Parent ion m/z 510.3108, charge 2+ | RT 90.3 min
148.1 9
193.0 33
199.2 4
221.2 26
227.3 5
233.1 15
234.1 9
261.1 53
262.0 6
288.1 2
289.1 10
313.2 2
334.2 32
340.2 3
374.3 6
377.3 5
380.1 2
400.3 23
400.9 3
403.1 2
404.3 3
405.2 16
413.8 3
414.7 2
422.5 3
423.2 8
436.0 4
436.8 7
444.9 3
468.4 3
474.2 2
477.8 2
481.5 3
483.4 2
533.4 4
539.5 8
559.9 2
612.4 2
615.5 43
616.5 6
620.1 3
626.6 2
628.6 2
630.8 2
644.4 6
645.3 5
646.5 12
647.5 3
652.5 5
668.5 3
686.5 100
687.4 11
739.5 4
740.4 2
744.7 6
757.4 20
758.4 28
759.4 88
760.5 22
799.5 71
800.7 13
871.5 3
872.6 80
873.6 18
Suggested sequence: GYLAKILIE
ID confidence: 99%
PTMs: none
Elemental formula: C49H82N10O13
Intensity explained: 76%
Backbone bonds with an ion: 7 of 8
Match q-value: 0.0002
Source protein: Dihydrolipoyllysine-residue acetyltransferase component of pyruvate dehydrogenase complex, mitochondrial (lat1, O59816)
Protein's organism: Schizosaccharomyces pombe
Observed mass: 1018.607 Da
Residues the ladder does not order: G1-Y2
Marked peaks:
- 148.1: y1
- 261.1: y2
- 374.3: y3
- 615.5: y5
- 686.5: y6
- 799.5: y7
- 400.3: y7++
- 221.2: b2
- 334.2: b3
- 405.2: b4
- 533.4: b5
- 646.5: b6
- 759.4: b7
- 872.6: b8
- 668.5: y6-H2O
- 193.0: a2
- 616.5: y5 isotope
- 647.5: b6 isotope
- 687.4: y6 isotope
- 760.5: b7 isotope
- 800.7: y7 isotope
- 873.6: b8 isotope

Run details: The sample was obtained from Schizosaccharomyces pombe OY26. Recorded for this sample: strain: oy26; material: whole cell lysate; extract: in-gel digest with GluC. Proteolysis: Glu-C. Fragmentation: CID; instrument: LTQ Orbitrap Elite. Expect fragment mass errors of up to 0.5 m/z.